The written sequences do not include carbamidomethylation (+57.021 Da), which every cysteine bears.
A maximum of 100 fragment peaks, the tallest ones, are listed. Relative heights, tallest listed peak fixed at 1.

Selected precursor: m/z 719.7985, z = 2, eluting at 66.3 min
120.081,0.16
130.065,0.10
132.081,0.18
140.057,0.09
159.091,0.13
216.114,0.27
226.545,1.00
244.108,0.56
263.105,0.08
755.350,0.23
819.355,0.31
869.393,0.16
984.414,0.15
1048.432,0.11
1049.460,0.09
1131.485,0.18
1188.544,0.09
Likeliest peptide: GWFDNPM(ox)RPGMD [toss-up, 40%] or GWFDNPMRPGM(ox)D [long shot, 30%]
Same sequence; the site is what is uncertain.
Fragment ions for the leading candidate:
819.355 y7
1048.432 y9
244.108 b2
755.350 y7-CH4SO
869.393 y8-CH4SO
984.414 y9-CH4SO
1131.485 y10-CH4SO
216.114 a2
120.081 immonium F
159.091 immonium W

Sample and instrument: Species sampled: Fervidobacterium gondwanense DSM 13020. Proteins extracted by bead-beating, short SDS-PAGE migration, single band excised, cysteine alkylation, trypsin digestion; peptides analysed on Orbitrap Exploris 480 in data-dependent mode; spectral counting quantification. Experimental condition: strain: DSM 13020; genome: CP126501. Proteins were subjected to digestion with trypsin. Acquisition instrument: Orbitrap Exploris 480.